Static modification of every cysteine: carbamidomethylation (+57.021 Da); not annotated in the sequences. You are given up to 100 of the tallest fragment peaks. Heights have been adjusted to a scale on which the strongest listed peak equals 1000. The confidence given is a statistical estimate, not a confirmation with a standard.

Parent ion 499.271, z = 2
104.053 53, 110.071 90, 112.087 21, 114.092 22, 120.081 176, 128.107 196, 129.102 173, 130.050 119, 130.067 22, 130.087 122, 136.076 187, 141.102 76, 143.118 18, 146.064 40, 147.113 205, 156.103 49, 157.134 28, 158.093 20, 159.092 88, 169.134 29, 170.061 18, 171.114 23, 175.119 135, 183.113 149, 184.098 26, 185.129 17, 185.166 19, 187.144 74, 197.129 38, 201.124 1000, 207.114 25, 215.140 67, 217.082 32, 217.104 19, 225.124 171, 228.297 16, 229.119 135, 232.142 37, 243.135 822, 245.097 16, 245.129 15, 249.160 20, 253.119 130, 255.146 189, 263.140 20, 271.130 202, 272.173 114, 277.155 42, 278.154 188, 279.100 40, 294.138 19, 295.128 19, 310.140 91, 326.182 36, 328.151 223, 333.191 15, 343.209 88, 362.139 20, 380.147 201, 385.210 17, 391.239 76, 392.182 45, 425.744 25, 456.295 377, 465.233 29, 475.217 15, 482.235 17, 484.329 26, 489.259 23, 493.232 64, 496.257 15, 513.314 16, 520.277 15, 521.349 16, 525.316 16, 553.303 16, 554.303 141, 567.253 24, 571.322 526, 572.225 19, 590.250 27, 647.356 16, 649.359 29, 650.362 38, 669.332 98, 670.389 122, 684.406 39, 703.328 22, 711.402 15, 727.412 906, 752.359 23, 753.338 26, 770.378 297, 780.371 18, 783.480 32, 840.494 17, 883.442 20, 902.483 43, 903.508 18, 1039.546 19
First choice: [Acetyl]-DLGVDLAPR
Confidence: 85%
Formula: C43H72N12O15
Calculated monoisotopic mass: 996.5240 Da
Explained intensity: 56%
Backbone bonds with an ion: 8 of 8
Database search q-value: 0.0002
Protein: Electron transfer flavoprotein subunit beta (692811, Q2F6A1)
Order not shown by the fragments: none
Annotation: R-17 immonium = 112.09 | a1 = 130.05 | int(LG-28) = 143.12 | int(LA-28) = 157.13 | y1-17 = 158.09 | int(LG) = 171.11 | y1 = 175.12 | int(LA) = 185.13 | int(DL-28) = 201.12 | int(DL) = 229.12 | a2 = 243.14 | b2-18 = 253.12 | y2-17 = 255.15 | b2 = 271.13 | y2 = 272.17 | b3-18 = 310.14 | y3-17 = 326.18 | b3 = 328.15 | y3 = 343.21 | int(LGVD) = 385.21 | y4 = 456.30 | y5 = 571.32 | y6 = 670.39 | y7 = 727.41 | y8 = 840.49

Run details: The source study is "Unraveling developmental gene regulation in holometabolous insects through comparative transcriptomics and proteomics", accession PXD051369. Sample organism: Bombyx mori. Recorded for this sample: material: whole animal; time: pupa, day 3 post-pupation; stage: pupa. Protease: trypsin. The spectra come from Orbitrap Exploris 480, and fragmentation was by HCD.